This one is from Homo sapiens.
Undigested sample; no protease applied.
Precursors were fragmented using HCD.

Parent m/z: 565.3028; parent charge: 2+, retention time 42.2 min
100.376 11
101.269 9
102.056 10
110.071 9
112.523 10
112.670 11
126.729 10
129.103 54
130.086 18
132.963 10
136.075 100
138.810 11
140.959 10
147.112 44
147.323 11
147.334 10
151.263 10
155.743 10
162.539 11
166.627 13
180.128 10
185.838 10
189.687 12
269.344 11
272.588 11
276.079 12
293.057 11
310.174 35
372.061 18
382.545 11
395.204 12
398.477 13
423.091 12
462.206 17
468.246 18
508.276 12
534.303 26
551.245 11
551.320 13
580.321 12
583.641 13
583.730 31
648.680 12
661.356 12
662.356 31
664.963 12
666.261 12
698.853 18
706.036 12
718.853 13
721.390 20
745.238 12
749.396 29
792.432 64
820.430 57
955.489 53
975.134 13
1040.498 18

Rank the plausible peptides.
RLYTQSAYK, 0.99

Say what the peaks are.
m/z 136.075: Y immonium
m/z 792.432: a7
m/z 820.430: b7
m/z 129.103: y1-H2O
m/z 955.489: y8-H2O
m/z 147.112: y1
m/z 310.174: y2
m/z 662.356: b5
m/z 749.396: b6
m/z 534.303: b4
m/z 468.246: y4
m/z 130.086: y1-NH3

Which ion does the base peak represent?
Ion: Y immonium. m/z: 136.075. Corresponds to the immonium ion of tyrosine.